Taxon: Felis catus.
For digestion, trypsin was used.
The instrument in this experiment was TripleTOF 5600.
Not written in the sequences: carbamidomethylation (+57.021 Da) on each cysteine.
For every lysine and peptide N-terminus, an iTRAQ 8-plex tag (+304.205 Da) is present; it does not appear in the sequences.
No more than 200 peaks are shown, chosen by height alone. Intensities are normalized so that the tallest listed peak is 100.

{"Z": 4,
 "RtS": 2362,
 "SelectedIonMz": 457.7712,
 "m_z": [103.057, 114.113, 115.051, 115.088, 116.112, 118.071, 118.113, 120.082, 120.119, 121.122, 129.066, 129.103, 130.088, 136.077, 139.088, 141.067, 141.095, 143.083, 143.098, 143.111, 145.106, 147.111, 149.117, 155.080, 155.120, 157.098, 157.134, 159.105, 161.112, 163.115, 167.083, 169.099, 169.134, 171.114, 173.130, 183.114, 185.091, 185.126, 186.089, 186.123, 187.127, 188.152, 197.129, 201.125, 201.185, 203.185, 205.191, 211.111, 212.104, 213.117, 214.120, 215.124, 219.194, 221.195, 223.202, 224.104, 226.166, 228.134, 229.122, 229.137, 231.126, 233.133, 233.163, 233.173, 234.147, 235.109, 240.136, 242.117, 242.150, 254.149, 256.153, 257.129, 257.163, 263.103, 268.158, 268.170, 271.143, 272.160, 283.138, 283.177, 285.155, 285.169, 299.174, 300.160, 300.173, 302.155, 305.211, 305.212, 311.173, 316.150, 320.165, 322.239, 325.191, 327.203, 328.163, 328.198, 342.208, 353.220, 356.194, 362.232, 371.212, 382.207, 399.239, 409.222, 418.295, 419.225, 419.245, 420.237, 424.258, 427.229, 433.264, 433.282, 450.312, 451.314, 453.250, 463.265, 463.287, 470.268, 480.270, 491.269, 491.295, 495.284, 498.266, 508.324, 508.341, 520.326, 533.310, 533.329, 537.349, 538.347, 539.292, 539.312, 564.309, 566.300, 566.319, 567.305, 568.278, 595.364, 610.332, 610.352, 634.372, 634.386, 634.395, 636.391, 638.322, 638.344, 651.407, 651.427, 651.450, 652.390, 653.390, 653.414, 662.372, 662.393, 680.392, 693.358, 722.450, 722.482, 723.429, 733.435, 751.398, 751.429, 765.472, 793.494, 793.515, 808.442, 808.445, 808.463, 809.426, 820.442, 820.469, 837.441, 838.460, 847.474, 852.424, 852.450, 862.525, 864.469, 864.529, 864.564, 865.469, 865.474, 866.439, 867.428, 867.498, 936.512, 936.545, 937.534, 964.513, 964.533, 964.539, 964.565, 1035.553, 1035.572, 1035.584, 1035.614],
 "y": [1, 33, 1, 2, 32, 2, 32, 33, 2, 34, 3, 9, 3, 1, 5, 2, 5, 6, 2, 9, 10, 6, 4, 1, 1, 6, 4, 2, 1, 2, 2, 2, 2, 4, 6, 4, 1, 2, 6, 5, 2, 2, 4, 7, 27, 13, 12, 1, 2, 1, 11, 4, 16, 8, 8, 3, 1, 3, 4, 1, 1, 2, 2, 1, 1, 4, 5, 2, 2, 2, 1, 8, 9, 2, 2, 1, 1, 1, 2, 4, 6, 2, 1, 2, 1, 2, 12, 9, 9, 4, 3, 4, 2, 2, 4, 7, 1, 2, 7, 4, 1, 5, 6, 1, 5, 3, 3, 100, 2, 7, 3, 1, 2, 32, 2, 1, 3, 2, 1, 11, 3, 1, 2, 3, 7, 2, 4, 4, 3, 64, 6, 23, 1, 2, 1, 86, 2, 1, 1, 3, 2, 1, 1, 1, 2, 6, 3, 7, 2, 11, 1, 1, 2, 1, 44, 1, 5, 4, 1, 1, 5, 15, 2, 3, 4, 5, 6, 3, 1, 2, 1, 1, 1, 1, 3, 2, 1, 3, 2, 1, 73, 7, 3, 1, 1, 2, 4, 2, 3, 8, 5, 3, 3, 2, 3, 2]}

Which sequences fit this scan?
- DFLAGGVAAAISK, 99%

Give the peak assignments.
114.113 (reporter ion), 115.051 (internal GG), 115.088 (internal AA-CO), 116.112 (reporter ion), 118.113 (reporter ion), 120.119 (reporter ion), 121.122 (reporter ion), 129.066 (internal AG), 129.103 (internal GV-CO), 143.083 (internal AA), 157.098 (internal GV), 157.134 (internal LA-CO), 171.114 (internal VA), 173.130 (internal IS-CO), 183.114 (internal IS-H2O), 185.126 (internal LA), 186.089 (internal AGG), 201.125 (internal IS), 214.120 (internal GGV), 226.166 (y1^2+), 228.134 (internal GVA), 242.150 (internal LAG), 254.149 (internal AIS-H2O), 272.160 (internal AIS), 285.155 (internal AGGV), 305.212 (intact tag), 327.203 (internal AAAI), 353.220 (y4-NH3^2+), 420.237 (b1), 424.258 (y6-NH3^2+), 451.314 (y1), 538.347 (y2), 539.312 (a2), 567.305 (b2), 634.395 (y3-NH3), 651.427 (y3), 652.390 (a3), 653.390 (a3 isotope), 662.372 (b3-H2O), 680.392 (b3), 722.482 (y4), 723.429 (a4), 751.429 (b4), 793.515 (y5), 808.445 (b5), 847.474 (b6-H2O), 864.529 (y6), 865.474 (b6), 936.545 (a7), 964.539 (b7), 1035.584 (b8)